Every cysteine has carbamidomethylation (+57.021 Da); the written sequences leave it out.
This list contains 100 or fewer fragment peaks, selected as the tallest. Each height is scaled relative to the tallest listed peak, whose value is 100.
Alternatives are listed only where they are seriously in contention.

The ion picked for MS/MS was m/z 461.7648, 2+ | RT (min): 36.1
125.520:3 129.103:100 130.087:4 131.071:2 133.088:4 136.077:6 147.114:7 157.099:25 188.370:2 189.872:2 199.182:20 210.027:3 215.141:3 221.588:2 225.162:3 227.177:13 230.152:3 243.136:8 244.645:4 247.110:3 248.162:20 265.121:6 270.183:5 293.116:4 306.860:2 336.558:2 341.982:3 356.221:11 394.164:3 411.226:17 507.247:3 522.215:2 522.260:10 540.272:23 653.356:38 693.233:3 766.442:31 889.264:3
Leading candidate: GVLLEYTK
Chance of being right: 99%
Modifications: none | Precursor error: -2.3 ppm | Intensity explained: 90% | Protein match: Conserved oligomeric Golgi complex subunit 6 (LOC113493469, A0A7E5VG51) | Organism: Trichoplusia ni | Observed mass: 921.515 Da | Stretches of unproven order: G1-V2
Fragment ions:
m/z 147.11: y1+
m/z 248.16: y2+
m/z 411.23: y3+
m/z 540.27: y4+
m/z 653.36: y5+
m/z 766.44: y6+
m/z 157.10: b2+
m/z 270.18: b3+
m/z 130.09: y1-NH3+
m/z 230.15: y2-H2O+
m/z 522.26: y4-H2O+
m/z 129.10: a2+
m/z 199.18: int(LL-CO)
m/z 215.14: int(LE-CO)
m/z 227.18: int(LL)
m/z 243.14: int(LE)
m/z 247.11: int(YT-H2O)
m/z 265.12: int(YT)
m/z 293.12: int(EY)
m/z 356.22: int(LLE)
m/z 394.16: int(EYT)
m/z 507.25: int(LEYT)
m/z 136.08: imm Y

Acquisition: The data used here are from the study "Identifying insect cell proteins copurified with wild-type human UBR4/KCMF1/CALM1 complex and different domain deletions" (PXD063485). The sample was prepared from Trichoplusia ni. The sample: strain: High Five cells; material: purified recombinant human UBR4/KCMF1/CALM1 complex with copurified insect proteins; extract: HisTrap affinity and size-exclusion purification. The enzyme used for digestion was trypsin. Acquisition: HCD on Orbitrap Exploris 480.